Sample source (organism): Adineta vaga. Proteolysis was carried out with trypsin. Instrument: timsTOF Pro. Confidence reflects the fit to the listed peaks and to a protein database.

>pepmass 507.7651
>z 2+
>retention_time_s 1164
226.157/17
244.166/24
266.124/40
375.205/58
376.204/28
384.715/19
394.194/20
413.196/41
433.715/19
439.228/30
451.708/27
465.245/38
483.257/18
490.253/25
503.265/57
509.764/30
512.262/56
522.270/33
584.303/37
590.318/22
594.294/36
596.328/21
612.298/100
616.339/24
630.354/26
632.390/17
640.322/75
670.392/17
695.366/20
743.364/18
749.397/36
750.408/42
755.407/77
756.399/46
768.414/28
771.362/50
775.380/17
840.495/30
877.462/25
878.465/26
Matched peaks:
244.166 y(2) +PK
375.205 y(3) +M
503.265 y(4) +Q
749.397 y(6) +FV
877.462 y(7) +Q
266.124 b(2) +HQ
413.196 b(3) +F
512.262 b(4) +V
640.322 b(5) +Q
771.362 b(6) +M
226.157 y(2)-H2O
743.364 a(6)
878.465 y(7) 13C
Suggested sequence: HQFVQMPK
Confidence: confident
Calculated monoisotopic mass: 1013.5117 Da
Precursor mass error: +3.9 ppm
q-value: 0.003
Residues whose order the peaks leave open: P7-K8